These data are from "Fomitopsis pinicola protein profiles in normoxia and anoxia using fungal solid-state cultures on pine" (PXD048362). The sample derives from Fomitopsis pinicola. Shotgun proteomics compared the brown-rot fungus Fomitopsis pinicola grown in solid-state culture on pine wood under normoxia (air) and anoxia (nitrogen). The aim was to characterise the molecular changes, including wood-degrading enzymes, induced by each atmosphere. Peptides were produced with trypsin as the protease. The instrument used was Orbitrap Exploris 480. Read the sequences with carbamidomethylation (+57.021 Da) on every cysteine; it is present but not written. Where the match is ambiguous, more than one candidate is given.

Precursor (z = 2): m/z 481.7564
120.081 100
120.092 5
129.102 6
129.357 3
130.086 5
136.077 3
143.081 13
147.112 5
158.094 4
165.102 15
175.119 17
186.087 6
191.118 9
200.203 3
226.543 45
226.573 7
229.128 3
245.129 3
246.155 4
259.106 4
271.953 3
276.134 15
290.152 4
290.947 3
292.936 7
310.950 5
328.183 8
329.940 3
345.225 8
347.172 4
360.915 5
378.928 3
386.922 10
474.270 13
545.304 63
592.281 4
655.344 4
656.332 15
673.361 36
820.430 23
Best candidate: AAFQAEVAR
Reliability: near certain
Modified residues: none; Formula: C42H67N13O13; Error: +0.1 ppm; Intensity explained: 66%; Backbone bonds with an ion: 7 of 8; Protein match: Isocitrate lyase (FOMPIDRAFT_1024615, S8E0X9); Precursor neutral mass: 961.498 Da; Order not shown by the fragments: none
Annotated peaks:
120.081 100 imm(F)
120.092 5 ?
129.102 6 ?
129.357 3 ?
130.086 5 ?
136.077 3 ?
143.081 13 b2
147.112 5 ?
158.094 4 y1-17
165.102 15 ?
175.119 17 y1
186.087 6 ?
191.118 9 ?
200.203 3 ?
226.543 45 ?
226.573 7 ?
229.128 3 y2-17
245.129 3 ?
246.155 4 y2
259.106 4 ?
271.953 3 ?
276.134 15 FQ internal
290.152 4 b3
290.947 3 ?
292.936 7 ?
310.950 5 ?
328.183 8 y6-18^2
329.940 3 ?
345.225 8 y3
347.172 4 AFQ internal
360.915 5 ?
378.928 3 ?
386.922 10 ?
474.270 13 y4
545.304 63 y5
592.281 4 ?
655.344 4 ?
656.332 15 y6-17
673.361 36 y6
820.430 23 y7